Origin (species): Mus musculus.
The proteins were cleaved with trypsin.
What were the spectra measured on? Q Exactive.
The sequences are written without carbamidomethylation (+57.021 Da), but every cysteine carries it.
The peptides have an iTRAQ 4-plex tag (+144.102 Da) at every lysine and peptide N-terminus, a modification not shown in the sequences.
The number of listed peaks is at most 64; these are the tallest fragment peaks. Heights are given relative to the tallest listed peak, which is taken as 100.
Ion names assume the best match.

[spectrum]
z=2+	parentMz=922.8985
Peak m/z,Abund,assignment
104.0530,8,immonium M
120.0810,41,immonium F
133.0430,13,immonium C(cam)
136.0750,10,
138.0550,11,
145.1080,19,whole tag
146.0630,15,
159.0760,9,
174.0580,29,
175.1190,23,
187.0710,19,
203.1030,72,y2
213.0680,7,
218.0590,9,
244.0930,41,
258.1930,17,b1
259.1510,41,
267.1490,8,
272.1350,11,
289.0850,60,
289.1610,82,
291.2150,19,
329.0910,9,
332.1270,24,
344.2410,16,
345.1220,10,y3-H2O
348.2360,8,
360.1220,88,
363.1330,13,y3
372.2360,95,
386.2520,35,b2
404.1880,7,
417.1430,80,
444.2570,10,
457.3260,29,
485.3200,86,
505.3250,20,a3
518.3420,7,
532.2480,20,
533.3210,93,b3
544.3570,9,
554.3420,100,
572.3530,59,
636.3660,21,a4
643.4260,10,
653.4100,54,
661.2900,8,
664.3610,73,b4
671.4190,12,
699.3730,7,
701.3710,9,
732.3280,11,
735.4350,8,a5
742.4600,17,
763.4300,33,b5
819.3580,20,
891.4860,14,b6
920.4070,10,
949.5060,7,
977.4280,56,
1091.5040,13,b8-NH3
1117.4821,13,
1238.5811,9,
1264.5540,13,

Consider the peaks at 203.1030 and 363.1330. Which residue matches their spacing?
Gap of 160.0300 observed, consistent with residue mass 160.0306 for cysteine (C) with carbamidomethylation.

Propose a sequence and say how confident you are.
1. LQFMVQGCENMCPS | 99%

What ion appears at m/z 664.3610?
m/z 664.3610 is assigned as b4, that is, the first 4 residues (LQFM), charge 1+.

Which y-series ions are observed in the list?
y2 and y3.